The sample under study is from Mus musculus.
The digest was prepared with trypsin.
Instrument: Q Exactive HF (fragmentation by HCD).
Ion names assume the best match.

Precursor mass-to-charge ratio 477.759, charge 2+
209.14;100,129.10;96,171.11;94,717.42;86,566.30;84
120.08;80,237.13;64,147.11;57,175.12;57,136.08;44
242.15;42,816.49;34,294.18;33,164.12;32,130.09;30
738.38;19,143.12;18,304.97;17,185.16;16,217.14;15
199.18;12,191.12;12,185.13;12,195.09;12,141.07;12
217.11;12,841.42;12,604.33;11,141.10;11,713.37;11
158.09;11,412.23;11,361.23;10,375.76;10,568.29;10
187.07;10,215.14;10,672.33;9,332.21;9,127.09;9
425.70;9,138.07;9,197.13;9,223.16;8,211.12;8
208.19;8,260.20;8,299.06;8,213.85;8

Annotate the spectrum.
147.11 = y1+ +K; 412.23 = y3+ +HQ; 566.30 = y5+ +PG; 713.37 = y6+ +F; 841.42 = y8+ +GA; 171.11 = b2+ +LG; 242.15 = b3+ +A; 129.10 = y1-H2O+; 130.09 = y1-NH3+; 143.12 = a2+; 120.08 = Imm-F

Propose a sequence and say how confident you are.
#1 LGAFPGHQK [very high, 99%]

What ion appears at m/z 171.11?
The peak at m/z 171.11 is the ion b2+, which here means the first 2 residues (LG), charge 1+.

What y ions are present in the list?
y1, y3, y5, y6 and y8.

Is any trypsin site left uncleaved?
No site was missed.